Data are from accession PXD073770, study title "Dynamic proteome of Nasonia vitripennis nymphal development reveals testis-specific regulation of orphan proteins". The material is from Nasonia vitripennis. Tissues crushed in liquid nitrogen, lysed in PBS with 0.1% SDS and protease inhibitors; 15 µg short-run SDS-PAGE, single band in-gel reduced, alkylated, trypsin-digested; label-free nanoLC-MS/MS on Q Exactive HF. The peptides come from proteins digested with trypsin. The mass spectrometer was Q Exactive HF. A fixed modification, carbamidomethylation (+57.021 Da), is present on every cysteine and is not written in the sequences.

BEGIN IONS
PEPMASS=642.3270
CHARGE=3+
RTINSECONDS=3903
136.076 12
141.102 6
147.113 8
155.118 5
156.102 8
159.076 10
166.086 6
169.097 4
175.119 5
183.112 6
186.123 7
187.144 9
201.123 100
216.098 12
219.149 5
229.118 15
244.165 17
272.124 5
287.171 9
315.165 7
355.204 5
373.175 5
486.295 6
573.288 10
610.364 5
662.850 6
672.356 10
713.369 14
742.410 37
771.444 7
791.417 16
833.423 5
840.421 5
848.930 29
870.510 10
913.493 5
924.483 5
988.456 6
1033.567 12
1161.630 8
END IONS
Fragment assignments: 742.410: y6, 870.510: y7, 1033.567: y8, 1161.630: y9, 662.850: y10^2, 713.369: y11^2, 791.417: y13^2, 848.930: y14^2, 229.118: b2, 840.421: y14-NH3^2, 201.123: a2, 272.124: int. DGV, 373.175: int. DGVT, 136.076: imm Y
Proposed sequence: DIDGVTYQYKPIRDEL
P(correct): 99%
Also possible: nothing close
Formula: C86H133N21O29
Error: +0.7 ppm
Explained intensity: 60%
Backbone bonds with an ion: 8 of 15
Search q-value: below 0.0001
Order taken from the database: D1-I2, G4-V5, P11-L16